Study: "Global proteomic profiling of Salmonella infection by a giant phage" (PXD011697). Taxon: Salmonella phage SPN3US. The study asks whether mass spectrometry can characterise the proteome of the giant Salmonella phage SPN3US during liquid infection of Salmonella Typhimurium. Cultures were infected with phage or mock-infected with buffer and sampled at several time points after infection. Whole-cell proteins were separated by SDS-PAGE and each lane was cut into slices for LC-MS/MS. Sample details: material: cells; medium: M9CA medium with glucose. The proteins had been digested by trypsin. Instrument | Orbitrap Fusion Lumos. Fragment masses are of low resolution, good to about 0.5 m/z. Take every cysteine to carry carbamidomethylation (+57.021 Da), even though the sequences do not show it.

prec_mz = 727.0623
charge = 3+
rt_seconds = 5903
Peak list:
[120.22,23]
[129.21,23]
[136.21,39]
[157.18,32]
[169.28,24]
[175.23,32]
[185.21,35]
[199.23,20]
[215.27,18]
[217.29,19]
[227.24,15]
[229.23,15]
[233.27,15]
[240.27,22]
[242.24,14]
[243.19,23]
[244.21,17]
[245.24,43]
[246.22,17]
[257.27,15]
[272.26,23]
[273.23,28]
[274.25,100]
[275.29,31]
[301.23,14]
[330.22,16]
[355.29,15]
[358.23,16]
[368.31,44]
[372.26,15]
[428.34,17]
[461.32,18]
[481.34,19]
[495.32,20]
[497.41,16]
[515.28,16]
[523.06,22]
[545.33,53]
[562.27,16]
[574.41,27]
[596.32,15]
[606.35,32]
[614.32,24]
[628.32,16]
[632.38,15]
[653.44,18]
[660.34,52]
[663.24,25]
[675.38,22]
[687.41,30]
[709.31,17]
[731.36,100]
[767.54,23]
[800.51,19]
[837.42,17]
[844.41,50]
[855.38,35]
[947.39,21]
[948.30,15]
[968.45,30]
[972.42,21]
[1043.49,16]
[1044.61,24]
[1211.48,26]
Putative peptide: TGGLADVIGALPAAQIADGVDVR
Reliability: 99%
Molecular formula: C94H159N27O32; Precursor error: +0.3 ppm; Intensity explained: 45%; Bond coverage: 12 of 22; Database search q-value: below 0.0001; Order taken from the database: T1-D6, I8-A10, P12-A13, G19-D21
Assignments:
175.23,y1 +R
274.25,y2 +V
545.33,y5 +GVD
273.23,y5²⁺
660.34,y6 +D
731.36,y7 +A
844.41,y8 +I
972.42,y9 +Q
1043.49,y10 +A
1211.48,y12 +PA
606.35,y12²⁺
663.24,y13²⁺ +L
515.28,b6
614.32,b7 +V
855.38,b10 +IGA
968.45,b11 +L
157.18,y1-H2O
596.32,b7-H2O
709.31,b8-H2O
301.23,a4
372.26,y3-NH3 or a5
837.42,b10-H2O or b19-H2O²⁺